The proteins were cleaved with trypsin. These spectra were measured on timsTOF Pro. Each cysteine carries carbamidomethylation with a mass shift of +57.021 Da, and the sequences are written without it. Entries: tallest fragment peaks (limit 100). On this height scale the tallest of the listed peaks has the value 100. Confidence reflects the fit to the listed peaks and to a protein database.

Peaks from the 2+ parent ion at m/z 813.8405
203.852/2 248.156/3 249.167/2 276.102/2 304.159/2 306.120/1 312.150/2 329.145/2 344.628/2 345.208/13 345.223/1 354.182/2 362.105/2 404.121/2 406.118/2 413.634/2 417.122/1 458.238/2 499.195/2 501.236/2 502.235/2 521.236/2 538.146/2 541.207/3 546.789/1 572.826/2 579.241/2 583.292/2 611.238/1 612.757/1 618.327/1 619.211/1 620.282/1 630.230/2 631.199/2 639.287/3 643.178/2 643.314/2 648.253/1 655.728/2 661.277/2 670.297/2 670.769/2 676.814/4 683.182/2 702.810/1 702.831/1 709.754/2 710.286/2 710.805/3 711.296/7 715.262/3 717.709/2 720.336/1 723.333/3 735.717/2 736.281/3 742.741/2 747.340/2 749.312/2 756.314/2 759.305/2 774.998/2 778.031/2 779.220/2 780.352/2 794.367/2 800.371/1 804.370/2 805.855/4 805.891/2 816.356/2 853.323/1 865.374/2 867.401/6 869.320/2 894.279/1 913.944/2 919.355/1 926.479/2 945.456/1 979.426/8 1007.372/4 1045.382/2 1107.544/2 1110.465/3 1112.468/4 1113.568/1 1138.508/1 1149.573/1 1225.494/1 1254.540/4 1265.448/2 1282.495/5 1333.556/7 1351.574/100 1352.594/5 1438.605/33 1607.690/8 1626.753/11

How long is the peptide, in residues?
Its length is 15 residues.

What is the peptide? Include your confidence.
GMSPGSMNSCCIPTK (confident)

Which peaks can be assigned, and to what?
248.156 -> y2 +TK, 345.208 -> y3 +P, 618.327 -> y5 +CI, 865.374 -> y7 +SC, 979.426 -> y8 +N, 1110.465 -> y9 +M, 1254.540 -> y11 +GS, 1351.574 -> y12 +P, 1438.605 -> y13 +S, 276.102 -> b3 +GMS, 648.253 -> b7, 1333.556 -> y12-18, 710.805 -> y13-18^2, 711.296 -> y13-17^2, 499.195 -> b6-18, 630.230 -> b7-18, 1265.448 -> b12-17, 329.145 -> SPGS internal

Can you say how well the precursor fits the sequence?
Theoretical m/z = 813.8408, thus error = -0.3 ppm.

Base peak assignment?
m/z 1351.574 is labelled y12, which refers to the last 12 residues (PGSMNSCCIPTK), charge 1+.